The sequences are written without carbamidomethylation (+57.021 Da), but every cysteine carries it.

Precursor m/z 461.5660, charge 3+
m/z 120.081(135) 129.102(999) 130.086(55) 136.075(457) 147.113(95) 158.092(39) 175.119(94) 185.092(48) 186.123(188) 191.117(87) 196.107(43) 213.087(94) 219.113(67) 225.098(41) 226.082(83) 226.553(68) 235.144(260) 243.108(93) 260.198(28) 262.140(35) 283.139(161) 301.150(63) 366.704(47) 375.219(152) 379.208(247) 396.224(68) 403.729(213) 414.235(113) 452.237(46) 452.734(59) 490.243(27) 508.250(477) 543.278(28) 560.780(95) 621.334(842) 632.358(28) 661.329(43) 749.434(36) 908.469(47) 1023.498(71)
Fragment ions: 120.081 imm F; 129.102 y1-H2O; 130.086 y1-NH3; 136.075 imm Y; 147.113 y1; 235.144 a2; 262.140 y2; 375.219 y3; 560.780 y9++; 632.358 y5; 908.469 y7; 1023.498 y8
Leading candidate: YVPDFEKEIDK (secure)
Formula: C64H95N13O21
Monoisotopic mass: 1381.6765 Da
Explained intensity: 41%
From protein: ABC-type dipeptide transport system, periplasmic component (Ferpe_1837, H9UEE5)
Organism: Fervidobacterium pennivorans
Measured neutral mass: 1381.676 Da
Cleavage: one end was not made by the enzyme

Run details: Sample origin: Fervidobacterium pennivorans DSM 9078. Recorded for this sample: strain: DSM 9078; genome: CP003260. The proteins had been digested by trypsin. Measurements were performed with Orbitrap Exploris 480 as the instrument.